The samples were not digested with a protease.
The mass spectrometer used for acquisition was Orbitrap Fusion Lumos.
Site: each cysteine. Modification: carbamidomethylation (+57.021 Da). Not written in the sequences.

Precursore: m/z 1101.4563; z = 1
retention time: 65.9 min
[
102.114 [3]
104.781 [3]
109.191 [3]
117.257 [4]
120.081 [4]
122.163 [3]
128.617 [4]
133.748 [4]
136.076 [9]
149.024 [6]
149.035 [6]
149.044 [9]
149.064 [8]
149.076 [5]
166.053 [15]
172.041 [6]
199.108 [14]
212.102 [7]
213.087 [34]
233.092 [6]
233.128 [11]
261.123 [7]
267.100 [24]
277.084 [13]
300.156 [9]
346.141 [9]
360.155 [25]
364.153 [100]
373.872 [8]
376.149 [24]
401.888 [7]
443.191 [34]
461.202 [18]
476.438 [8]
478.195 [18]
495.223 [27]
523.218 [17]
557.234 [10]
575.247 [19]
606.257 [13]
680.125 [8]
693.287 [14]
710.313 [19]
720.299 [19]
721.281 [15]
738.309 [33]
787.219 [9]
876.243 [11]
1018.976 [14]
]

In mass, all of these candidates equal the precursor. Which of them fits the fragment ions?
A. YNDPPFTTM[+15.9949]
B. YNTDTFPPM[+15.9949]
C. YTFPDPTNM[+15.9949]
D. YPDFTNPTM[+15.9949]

Answer: D

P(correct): 0.99
Peak assignments: y3 (364.15); int PD (213.09); b6 (738.31); a4 (495.22); int PDF (360.16); b3 (376.15); y2 (267.10); a6 (710.31); b6-H2O (720.30); int PDFTN (575.25); y4 (478.20); int PDFT (461.20); b4 (523.22); y1 (166.05); b6-NH3 (721.28); int PT (199.11); b5-H2O (606.26); a2 (233.13); y3-CH4SO (300.16); y3-H2O (346.14); imm. Y (136.08); int NP (212.10); b2 (261.12); imm. F (120.08)